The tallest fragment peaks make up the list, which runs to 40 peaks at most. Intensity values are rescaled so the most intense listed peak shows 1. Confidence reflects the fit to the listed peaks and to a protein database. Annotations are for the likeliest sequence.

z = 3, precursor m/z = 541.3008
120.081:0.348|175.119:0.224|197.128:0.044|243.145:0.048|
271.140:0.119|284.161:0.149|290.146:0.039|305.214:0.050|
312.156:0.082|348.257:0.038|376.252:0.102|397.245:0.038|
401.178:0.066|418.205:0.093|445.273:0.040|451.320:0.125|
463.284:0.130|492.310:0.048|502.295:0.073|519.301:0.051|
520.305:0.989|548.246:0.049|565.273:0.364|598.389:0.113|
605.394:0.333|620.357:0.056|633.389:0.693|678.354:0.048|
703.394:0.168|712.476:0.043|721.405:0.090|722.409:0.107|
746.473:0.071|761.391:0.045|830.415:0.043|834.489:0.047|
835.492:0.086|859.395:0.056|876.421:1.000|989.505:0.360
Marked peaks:
y1: 175.12
y2: 290.15
y3: 418.21
y4: 565.27
y5: 678.35
y6: 761.39
y7: 876.42
y8: 989.51
b1: 376.25
b2: 463.28
b3: 520.31
b4: 633.39
b5: 746.47
y3-NH3: 401.18
y4-NH3: 548.25
y7-NH3: 859.40
b2-H2O: 445.27
b3-H2O: 502.30
a1: 348.26
a3: 492.31
a4: 605.39
int T(-18.01)L: 197.13
int IDT(-18.01): 312.16
immonium F: 120.08
intact tag: 305.21
Call: (+304.21)-ASGIIDT(-18.01)LFQDR
Confidence: medium
Close rivals: (+304.21)-ASGIID(-18.01)TLFQDR, very low
Measured neutral mass: 1620.881 Da

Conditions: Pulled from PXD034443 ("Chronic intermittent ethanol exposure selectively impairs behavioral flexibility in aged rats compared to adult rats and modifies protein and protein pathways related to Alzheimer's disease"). The biological source of the sample is Rattus norvegicus. Recorded for this sample: material: hippocampus; time: aged (70 weeks old at start); tmt mix: ethanol gavage and water gavage rats; fraction: 8. For digestion, trypsin was used. Instrument for these spectra: Q Exactive HF.